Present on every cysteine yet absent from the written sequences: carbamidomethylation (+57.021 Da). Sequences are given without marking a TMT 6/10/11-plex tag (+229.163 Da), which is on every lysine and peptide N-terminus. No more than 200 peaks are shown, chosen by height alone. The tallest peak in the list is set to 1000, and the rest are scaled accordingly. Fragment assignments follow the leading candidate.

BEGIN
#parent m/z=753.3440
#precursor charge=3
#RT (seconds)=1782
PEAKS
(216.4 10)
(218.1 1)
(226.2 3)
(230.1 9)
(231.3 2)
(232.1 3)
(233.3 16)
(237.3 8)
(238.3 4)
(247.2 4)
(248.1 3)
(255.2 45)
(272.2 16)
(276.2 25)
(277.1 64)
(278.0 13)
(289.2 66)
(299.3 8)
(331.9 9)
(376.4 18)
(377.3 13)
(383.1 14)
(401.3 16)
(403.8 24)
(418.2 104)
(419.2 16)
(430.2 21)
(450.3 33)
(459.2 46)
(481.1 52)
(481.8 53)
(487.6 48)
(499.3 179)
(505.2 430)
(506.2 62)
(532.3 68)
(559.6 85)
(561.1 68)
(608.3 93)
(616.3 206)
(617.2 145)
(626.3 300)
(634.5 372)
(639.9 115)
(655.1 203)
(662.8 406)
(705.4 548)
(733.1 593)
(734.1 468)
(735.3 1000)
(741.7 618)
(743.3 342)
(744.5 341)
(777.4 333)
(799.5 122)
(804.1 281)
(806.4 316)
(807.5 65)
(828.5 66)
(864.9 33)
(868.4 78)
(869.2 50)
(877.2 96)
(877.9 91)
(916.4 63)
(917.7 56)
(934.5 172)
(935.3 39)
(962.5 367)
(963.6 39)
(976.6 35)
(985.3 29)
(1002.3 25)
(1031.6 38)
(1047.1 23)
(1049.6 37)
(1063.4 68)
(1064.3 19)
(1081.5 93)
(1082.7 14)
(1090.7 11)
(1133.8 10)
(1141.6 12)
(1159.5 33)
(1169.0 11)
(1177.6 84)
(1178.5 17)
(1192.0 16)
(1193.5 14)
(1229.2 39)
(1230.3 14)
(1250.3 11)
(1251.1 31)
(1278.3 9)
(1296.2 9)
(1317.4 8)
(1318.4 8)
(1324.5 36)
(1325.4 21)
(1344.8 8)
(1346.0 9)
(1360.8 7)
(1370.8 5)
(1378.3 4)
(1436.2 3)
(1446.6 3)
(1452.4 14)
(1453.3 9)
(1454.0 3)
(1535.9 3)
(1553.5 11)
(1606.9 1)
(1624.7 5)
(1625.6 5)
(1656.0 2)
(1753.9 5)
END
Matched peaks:
| m/z | ion |
|---|---|
| 289.2 | y2 +NR |
| 418.2 | y3 +E |
| 505.2 | y4 +S |
| 634.5 | y5 +E |
| 705.4 | y6 +A |
| 806.4 | y7 +T |
| 403.8 | y7 2+ |
| 934.5 | y8 +Q |
| 1081.5 | y9 +F |
| 799.5 | b5 |
| 962.5 | b6 +Y |
| 481.8 | b6 2+ |
| 1049.6 | b7 +S |
| 1177.6 | b8 +Q |
| 662.8 | b9 2+ +F |
| 777.4 | b11 2+ +QT |
| 877.2 | b13 2+ +AE |
| 616.3 | y5-H2O |
| 916.4 | y8-H2O |
| 532.3 | y9-H2O 2+ |
| 639.9 | y11-H2O 2+ |
| 1031.6 | b7-H2O |
| 1159.5 | b8-H2O |
| 804.1 | b12-H2O 2+ |
| 868.4 | b13-H2O 2+ |
| 976.6 | b15-H2O 2+ |
| 419.2 | y3 iso1 |
| 506.2 | y4 iso1 |
| 807.5 | y7 iso1 |
| 935.3 | y8 iso1 |
| 963.6 | b6 iso1 |
| 1178.5 | b8 iso1 |
Peptide call: STS[Phospho]TLYSQFQTAESENR (prob. 60%); S[Phospho]TSTLYSQFQTAESENR (prob. 20%); ST[Phospho]STLYSQFQTAESENR (prob. 15%)
Same sequence; the site is what is uncertain.

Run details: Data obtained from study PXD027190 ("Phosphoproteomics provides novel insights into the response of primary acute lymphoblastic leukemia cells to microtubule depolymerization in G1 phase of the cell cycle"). The sample under study is from Homo sapiens. The study asks which protein expression and phosphorylation changes follow microtubule depolymerization by vincristine in G1-phase primary acute lymphoblastic leukemia cells. Elutriated G1 cells were treated with vehicle or vincristine for 12 h, with or without palbociclib pretreatment to block death induction, in biological triplicate and measured by TMT-multiplexed phosphoproteomics and total proteomics. Digestion protease: trypsin. The instrument used was Orbitrap Fusion Lumos. Fragment m/z values are accurate only to about 0.5.